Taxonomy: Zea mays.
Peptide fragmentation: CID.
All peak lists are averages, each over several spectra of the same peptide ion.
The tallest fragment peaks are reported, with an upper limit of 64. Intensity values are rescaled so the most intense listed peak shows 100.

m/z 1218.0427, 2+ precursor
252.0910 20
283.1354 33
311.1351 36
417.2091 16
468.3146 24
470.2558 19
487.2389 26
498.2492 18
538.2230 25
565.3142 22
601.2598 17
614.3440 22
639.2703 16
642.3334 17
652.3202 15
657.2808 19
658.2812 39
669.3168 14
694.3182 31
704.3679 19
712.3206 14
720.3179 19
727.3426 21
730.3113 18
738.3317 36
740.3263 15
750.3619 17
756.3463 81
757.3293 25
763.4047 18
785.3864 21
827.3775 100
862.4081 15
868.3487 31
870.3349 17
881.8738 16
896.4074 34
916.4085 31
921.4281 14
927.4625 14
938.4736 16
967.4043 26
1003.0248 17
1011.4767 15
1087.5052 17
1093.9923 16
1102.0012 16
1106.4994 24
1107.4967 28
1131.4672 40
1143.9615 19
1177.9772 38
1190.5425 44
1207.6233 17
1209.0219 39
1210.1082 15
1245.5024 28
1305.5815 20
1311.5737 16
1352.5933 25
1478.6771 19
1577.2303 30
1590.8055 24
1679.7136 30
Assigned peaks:
* 868.3487 = y7
* 967.4043 = y8 +V
* 1245.5024 = y10 +DY
* 1679.7136 = y14
* 311.1351 = b2 +FY
* 657.2808 = b6
* 756.3463 = b7 +V
* 827.3775 = b8 +A
* 1190.5425 = b11 +SLY
* 1305.5815 = b12 +D
* 538.2230 = b5-H2O
* 639.2703 = b6-H2O
* 738.3317 = b7-H2O
* 896.4074 = b9-H2O
* 283.1354 = a2
* 1209.0219 = parent-H2O^2
Peptide: FYSSATVASLYDYVDSLDC(cam)MK
Posterior probability: 90%
Mods: carbamidomethylation on C19
Calculated monoisotopic mass: 2434.0709 Da
Explained intensity: 38%
Bond coverage: 8 of 20